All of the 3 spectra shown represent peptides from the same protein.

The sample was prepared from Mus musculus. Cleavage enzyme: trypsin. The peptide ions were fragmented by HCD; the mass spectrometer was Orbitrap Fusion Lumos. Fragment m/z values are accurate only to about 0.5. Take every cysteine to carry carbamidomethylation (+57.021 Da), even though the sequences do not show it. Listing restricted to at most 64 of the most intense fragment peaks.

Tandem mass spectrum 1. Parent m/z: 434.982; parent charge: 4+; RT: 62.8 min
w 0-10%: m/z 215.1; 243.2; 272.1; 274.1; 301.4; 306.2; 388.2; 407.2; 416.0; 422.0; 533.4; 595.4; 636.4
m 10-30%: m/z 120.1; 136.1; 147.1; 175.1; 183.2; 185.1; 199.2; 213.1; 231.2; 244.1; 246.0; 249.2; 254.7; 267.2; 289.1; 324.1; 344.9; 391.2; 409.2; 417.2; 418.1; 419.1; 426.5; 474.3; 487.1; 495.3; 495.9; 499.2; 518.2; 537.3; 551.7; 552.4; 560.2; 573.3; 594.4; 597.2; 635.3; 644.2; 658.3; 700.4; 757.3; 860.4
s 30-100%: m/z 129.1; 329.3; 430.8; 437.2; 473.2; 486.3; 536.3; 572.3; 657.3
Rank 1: EHGIVVLECKVPNSR
How sure: very high, 99%
Fragment annotation:
y1: 175.1
y2-H2O: 244.1
b2: 267.2
b3: 324.1
b4-H2O: 419.1
b4: 437.2
y4: 473.2
y4+i: 474.3
y8²⁺: 495.3
b5-H2O: 518.2
b5: 536.3
b5+i: 537.3
y9²⁺: 551.7
y5: 572.3
y5+i: 573.3
b6: 635.3
b6+i: 636.4
y6: 700.4
y7: 860.4

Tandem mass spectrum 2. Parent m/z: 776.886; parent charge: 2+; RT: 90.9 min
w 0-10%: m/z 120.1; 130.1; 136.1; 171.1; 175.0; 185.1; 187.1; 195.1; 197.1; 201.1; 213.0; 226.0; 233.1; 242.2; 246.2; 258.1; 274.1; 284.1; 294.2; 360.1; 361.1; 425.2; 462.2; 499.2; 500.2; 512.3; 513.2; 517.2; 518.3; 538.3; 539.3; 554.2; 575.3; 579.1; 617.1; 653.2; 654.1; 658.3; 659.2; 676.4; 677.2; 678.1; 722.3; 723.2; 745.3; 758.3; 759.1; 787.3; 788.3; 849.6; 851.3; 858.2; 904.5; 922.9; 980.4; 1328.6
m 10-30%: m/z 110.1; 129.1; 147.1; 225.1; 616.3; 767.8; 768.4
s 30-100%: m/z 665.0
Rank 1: HSPPGPPVMVEMFK
How sure: very high, 99%
Fragment annotation:
immonium F: 120.1
y1-H2O: 129.1
y1: 147.1
a2: 197.1
b2: 225.1
y3: 425.2
y9²⁺: 539.3
y4: 554.2
y11²⁺: 616.3
y12²⁺: 665.0
precursor-H2O²⁺: 767.8
y8: 980.4
y12: 1328.6

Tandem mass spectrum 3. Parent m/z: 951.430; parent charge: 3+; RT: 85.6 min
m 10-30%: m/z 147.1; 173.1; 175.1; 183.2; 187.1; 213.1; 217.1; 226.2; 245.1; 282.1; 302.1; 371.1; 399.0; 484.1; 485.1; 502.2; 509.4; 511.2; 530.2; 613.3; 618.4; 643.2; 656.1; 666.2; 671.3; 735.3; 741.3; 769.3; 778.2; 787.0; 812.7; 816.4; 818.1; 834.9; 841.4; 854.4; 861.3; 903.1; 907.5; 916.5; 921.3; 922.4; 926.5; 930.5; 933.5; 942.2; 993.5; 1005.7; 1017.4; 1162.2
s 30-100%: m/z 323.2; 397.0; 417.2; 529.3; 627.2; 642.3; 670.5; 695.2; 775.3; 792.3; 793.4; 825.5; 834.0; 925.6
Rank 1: DGEDLPDTCQSSCGHMHALVLPGVTR
How sure: very high, 99%
Fragment annotation:
b2: 173.1
y1: 175.1
b3: 302.1
b4: 417.2
a5 or b9²⁺: 502.2
y5: 529.3
b6: 627.2
y6: 642.3
y6+i: 643.2
y7: 741.3
y21³⁺ or b21³⁺: 775.3
y15²⁺: 818.1
y8: 854.4
y16²⁺: 861.3
y17-H2O²⁺: 916.5
y9 or y17²⁺: 925.6
y18²⁺: 1005.7
y21²⁺: 1162.2

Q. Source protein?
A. Obscurin-like protein 1 (Obsl1, D3YYU8).